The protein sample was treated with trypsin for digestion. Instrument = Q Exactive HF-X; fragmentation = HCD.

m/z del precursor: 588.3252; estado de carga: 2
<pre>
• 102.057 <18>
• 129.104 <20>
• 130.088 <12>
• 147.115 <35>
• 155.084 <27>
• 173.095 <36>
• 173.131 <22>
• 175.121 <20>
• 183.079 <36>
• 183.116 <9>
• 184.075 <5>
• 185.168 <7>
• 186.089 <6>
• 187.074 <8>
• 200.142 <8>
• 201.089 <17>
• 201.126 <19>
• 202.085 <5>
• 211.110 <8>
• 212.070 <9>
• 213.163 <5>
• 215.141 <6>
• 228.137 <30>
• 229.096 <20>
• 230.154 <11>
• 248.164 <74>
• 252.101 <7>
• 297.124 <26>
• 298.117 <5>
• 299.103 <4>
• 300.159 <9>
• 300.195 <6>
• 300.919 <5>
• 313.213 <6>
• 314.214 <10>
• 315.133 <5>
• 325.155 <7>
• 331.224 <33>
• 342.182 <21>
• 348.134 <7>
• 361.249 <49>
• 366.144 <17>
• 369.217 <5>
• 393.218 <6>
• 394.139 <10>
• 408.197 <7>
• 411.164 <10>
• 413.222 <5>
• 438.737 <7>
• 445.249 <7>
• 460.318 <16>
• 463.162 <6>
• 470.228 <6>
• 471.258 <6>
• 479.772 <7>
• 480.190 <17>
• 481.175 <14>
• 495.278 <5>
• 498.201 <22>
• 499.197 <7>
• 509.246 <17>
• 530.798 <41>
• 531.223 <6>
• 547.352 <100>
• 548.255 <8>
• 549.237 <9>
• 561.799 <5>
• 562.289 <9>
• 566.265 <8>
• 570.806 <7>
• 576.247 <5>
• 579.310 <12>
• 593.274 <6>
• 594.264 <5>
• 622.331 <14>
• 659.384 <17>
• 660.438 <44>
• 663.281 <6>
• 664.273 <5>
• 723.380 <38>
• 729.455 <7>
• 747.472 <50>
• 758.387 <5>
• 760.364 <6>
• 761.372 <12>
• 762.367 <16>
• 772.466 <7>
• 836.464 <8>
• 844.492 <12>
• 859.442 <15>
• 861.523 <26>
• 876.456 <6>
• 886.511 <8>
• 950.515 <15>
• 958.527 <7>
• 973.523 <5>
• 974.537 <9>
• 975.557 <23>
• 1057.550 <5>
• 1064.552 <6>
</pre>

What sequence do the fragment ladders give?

From precursor m/z 588.3252 and charge 2+, the neutral mass comes to 1174.636 Da.

y-ion ladder, read starting at the C-terminus, from H2O plus a proton (19.018):
y1 147.115: +128.097 = K
y2 248.164: +101.049 = T
y3 361.249: +113.085 = L/I
y4 460.318: +99.069 = V
y5 547.352: +87.034 = S
y6 660.438: +113.086 = L/I
y7 747.472: +87.034 = S
y8 861.523: +114.051 = N
y9 975.557: +114.034 = N
The last y ion falls 200.09 short of MH+, which corresponds to possibly A + E (order not shown)

b ladder (N-terminus first), start = proton (1.007):
b2 201.089: +200.082 = possibly A + E (order not shown)
b3 315.133: +114.044 = N

These steps get as far as <gap 200.082>NNSLSVLTK, leaving the gaps open. Mass does not tell L from I, so L stands for either.

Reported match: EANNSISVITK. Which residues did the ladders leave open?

- EA: calculated 200.080, observed 200.082
Its calculated mass is 1174.619 Da, and the precursor gives 1174.636.

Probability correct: 99%
Marked peaks: 147.12 (y1) | 248.16 (y2) | 361.25 (y3) | 460.32 (y4) | 547.35 (y5) | 660.44 (y6) | 747.47 (y7) | 861.52 (y8) | 975.56 (y9) | 201.09 (b2) | 315.13 (b3) | 129.10 (y1-H2O) | 130.09 (y1-NH3) | 230.15 (y2-H2O) | 729.46 (y7-H2O) | 844.49 (y8-NH3) | 958.53 (y9-NH3) | 479.77 (y9-NH3^2+) | 183.08 (b2-H2O) | 297.12 (b3-H2O) | 411.16 (b4-H2O) | 498.20 (b5-H2O) | 102.06 (a1) | 173.10 (a2) | 173.13 (internal-SI-CO) | 183.12 (internal-SI-H2O) | 184.08 (internal-NS-H2O) | 185.17 (internal-VI-CO) | 186.09 (internal-AN) | 201.13 (internal-SI) | 202.09 (internal-NS) | 213.16 (internal-VI) | 215.14 (internal-IT) | 229.10 (internal-NN) | 300.20 (internal-ISV) | 314.21 (internal-VIT)